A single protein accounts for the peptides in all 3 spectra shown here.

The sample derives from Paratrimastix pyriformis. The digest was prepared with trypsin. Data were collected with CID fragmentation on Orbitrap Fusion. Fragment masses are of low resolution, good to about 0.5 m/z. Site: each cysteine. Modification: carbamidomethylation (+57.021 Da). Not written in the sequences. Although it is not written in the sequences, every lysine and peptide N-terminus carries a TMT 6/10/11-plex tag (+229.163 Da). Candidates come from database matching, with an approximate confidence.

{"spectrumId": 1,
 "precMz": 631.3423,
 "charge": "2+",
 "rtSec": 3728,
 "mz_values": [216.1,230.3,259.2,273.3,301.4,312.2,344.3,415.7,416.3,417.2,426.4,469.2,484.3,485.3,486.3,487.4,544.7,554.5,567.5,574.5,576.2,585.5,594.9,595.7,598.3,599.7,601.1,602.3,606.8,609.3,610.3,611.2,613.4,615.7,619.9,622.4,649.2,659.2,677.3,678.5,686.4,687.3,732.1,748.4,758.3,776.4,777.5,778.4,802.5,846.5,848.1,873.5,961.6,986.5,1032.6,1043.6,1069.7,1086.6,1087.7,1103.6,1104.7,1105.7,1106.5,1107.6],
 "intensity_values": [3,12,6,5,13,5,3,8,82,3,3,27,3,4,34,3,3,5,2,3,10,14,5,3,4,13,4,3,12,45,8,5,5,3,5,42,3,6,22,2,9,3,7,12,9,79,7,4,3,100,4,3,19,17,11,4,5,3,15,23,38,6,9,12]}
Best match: ADCTVPITR [very strong, 99%]
Peak assignments: 846.5 = y7+, 416.3 = b2+, 776.4 = b5+, 622.4 = parent-H2O++, 486.3 = y4+, 469.2 = y4-NH3+, 677.3 = b4+, 961.6 = y8+, 986.5 = b7+, 1087.7 = b8+, 585.5 = y5+, 301.4 = b1+, 748.4 = a5+, 576.2 = b3+, 686.4 = y6+, 758.3 = b5-H2O+, 777.5 = b5+ 13C, 259.2 = y2-NH3+, 659.2 = b4-H2O+, 1069.7 = b8-H2O+, 273.3 = a1+, 873.5 = b6+, 417.2 = b2+ 13C, 687.3 = y6+ 13C, 487.4 = y4+ 13C, 567.5 = y5-H2O+, 678.5 = b4+ 13C

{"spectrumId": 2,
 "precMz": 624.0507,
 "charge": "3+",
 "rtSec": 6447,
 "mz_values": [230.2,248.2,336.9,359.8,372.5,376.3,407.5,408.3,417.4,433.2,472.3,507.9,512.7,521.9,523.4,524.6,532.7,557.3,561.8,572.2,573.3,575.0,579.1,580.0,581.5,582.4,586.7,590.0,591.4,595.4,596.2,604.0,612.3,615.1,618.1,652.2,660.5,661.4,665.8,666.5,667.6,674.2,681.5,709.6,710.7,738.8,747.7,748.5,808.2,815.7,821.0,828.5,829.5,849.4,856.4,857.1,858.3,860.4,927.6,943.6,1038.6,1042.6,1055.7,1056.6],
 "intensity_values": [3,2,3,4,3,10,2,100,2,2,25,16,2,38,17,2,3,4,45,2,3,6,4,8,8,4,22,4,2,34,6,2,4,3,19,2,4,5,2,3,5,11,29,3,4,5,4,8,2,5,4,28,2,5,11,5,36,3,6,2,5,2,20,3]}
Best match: KLDQVFGTFK [very strong, 99%]
Peak assignments: 408.3 = b3++, 521.9 = b5++, 595.4 = b6++, 681.5 = y4+, 828.5 = y5+, 472.3 = b4++, 586.7 = b6-H2O++ or b6-NH3++, 1055.7 = y7+, 618.1 = parent-H2O+++, 523.4 = y2+, 376.3 = y1+, 927.6 = y6+, 1038.6 = y7-NH3+, 815.7 = b3+, 1056.6 = y7+ 13C, 1042.6 = b5+, 943.6 = b4+, 829.5 = y5+ 13C

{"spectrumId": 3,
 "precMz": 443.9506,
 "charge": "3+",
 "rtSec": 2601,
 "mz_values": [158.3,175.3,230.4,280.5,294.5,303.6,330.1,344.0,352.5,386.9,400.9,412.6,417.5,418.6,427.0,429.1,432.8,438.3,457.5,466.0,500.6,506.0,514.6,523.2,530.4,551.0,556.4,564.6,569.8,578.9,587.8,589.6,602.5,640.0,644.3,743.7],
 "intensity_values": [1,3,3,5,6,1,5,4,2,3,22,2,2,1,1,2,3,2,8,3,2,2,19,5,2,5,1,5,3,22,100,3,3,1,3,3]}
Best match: KVNINQR [very strong, 99%]
Peak assignments: 587.8 = b1+, 400.9 = b3++, 514.6 = b5++, 457.5 = b4++, 294.5 = b1++, 344.0 = b2++, 175.3 = y1+, 743.7 = y6+, 417.5 = y3+

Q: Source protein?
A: 60S ribosomal protein L4-B (PAPYR_3199, A0ABQ8UQ40).

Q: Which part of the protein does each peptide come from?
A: ADCTVPITR (366-374), KVNINQR (700-706), KLDQVFGTFK (845-854).

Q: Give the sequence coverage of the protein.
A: They cover 3% of the protein, 26 of its 936 residues.